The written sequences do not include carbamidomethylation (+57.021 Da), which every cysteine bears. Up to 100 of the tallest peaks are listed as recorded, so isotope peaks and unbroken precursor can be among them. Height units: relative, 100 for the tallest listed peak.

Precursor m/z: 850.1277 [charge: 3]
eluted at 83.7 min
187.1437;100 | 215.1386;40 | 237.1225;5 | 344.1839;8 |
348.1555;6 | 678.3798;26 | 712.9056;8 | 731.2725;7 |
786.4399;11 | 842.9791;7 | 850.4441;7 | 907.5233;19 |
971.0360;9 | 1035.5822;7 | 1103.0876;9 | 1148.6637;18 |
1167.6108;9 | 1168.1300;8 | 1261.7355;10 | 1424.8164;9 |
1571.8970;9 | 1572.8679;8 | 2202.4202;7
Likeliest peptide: TLETYQQLFYLLQTKPSYLAK
Match confidence: 99%
Mods: none | Formula: C121H186N26O34 | Calculated monoisotopic mass: 2547.3625 Da | Mass error: -0.5 ppm | Intensity explained: 88% | Bond coverage: 11 of 20 | Organism: Mus musculus | Observed mass: 2547.361 Da | Order not shown by the fragments: T1-L2, T4-Y5, T14-K15, P16-K21
Fragment annotation: a2 at 187.14 | b2 at 215.14 | b3 at 344.18 | PSY internal at 348.16 | y6 at 678.38 | y12²⁺ at 712.91 | y13²⁺ at 786.44 | y14²⁺ at 842.98 | y8 at 907.52 | y16²⁺ at 971.04 | y9 at 1035.58 | y18²⁺ at 1103.09 | y10 at 1148.66 | y19²⁺ at 1167.61 | y11 at 1261.74 | y12 at 1424.82 | y13 at 1571.90

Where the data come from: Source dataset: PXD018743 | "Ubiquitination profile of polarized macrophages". Taxonomy: Mus musculus. The sample: material: macrophages; treatment: lipopolysaccharide; extract: K-ε-GG ubiquitin remnant peptide enrichment. The protease used was trypsin. MS2 spectra: HCD, acquired on Q Exactive.